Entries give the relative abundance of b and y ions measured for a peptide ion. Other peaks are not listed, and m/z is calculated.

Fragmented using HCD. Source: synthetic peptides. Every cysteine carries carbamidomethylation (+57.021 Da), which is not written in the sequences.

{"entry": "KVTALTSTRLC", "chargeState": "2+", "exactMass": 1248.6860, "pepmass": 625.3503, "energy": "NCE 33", "peak_mz": [179.048, 228.171, 292.133, 329.218, 400.255, 448.234, 479.788, 513.340, 536.330, 549.281, 636.313, 737.361, 850.445, 921.482, 1022.530, 1121.598], "rel": [23, 31, 8, 10, 10, 4, 6, 8, 4, 6, 25, 60, 38, 31, 100, 21], "ann": ["y1", "b2", "y2", "b3", "b4", "y3", "b9++", "b5", "b10++", "y4", "y5", "y6", "y7", "y8", "y9", "y10"]}

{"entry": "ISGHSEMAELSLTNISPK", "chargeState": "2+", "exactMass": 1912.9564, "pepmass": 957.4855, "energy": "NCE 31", "peak_mz": [147.113, 244.166, 331.198, 395.204, 444.282, 482.236, 558.325, 611.278, 659.372, 742.319, 772.456, 792.390, 813.356, 828.917, 857.427, 859.488, 900.943, 942.399, 972.572, 1055.483, 1101.615, 1142.515, 1172.652, 1303.693, 1356.646, 1432.735, 1470.689, 1519.767, 1583.773], "rel": [14, 100, 81, 56, 14, 31, 17, 28, 17, 33, 17, 6, 25, 19, 14, 39, 17, 33, 25, 22, 28, 14, 39, 22, 6, 14, 6, 28, 6], "ann": ["y1", "y2", "y3", "b4", "y4", "b5", "y5", "b6", "y6", "b7", "y7", "b15++", "b8", "y15++", "y16++", "y8", "y17++", "b9", "y9", "b10", "y10", "b11", "y11", "y12", "b13", "y13", "b14", "y14", "b15"]}

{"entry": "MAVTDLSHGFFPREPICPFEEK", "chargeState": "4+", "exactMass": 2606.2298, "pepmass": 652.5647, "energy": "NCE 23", "peak_mz": [203.085, 276.155, 302.153, 630.638, 649.319, 652.819, 697.344, 735.686, 769.369, 802.391, 826.070, 876.924], "rel": [19, 2, 6, 1, 2, 100, 2, 4, 27, 53, 38, 3], "ann": ["b2", "y2", "b3", "y15+++", "y5", "y10++", "y17+++", "y18+++", "y19+++", "y20+++", "y21+++", "y14++"]}

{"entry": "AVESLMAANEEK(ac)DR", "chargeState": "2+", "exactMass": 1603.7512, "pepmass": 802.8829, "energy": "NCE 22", "peak_mz": [171.113, 175.119, 290.146, 300.155, 387.187, 460.251, 500.271, 589.294, 631.312, 653.309, 702.349, 717.830, 718.337, 773.386, 832.380, 887.429, 903.417, 974.454, 1016.472, 1105.494, 1145.514, 1218.578, 1305.610, 1315.620, 1430.647, 1434.653], "rel": [15, 7, 13, 8, 13, 11, 28, 16, 32, 7, 32, 25, 24, 24, 60, 6, 81, 99, 9, 100, 6, 12, 15, 6, 2, 5], "ann": ["b2", "y1", "y2", "b3", "b4", "y3", "b5", "y4", "b6", "y11++", "b7", "y12++", "y5", "b8", "y6", "b9", "y7", "y8", "b10", "y9", "b11", "y10", "y11", "b12", "b13", "y12"]}

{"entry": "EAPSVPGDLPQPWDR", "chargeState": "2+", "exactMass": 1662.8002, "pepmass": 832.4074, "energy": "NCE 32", "peak_mz": [175.119, 201.087, 290.146, 298.140, 385.172, 456.240, 484.240, 573.278, 581.293, 590.791, 732.367, 798.389, 911.473, 1026.500, 1083.522, 1180.575, 1279.643, 1366.675, 1463.728], "rel": [13, 4, 3, 3, 3, 3, 4, 10, 2, 8, 3, 19, 23, 3, 6, 100, 3, 3, 2], "ann": ["y1", "b2", "y2", "b3", "b4", "y7++", "b5", "y4", "b6", "y10++", "y13++", "y6", "y7", "y8", "y9", "y10", "y11", "y12", "y13"]}

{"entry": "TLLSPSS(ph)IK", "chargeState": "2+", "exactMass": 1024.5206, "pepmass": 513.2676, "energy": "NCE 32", "peak_mz": [147.113, 215.139, 260.197, 306.144, 328.223, 415.255, 427.195, 514.227, 611.280, 698.312, 811.396], "rel": [17, 100, 55, 10, 11, 3, 5, 4, 45, 49, 71], "ann": ["y1", "b2", "y2", "y5++", "b3", "b4", "y3", "y4", "y5", "y6", "y7"]}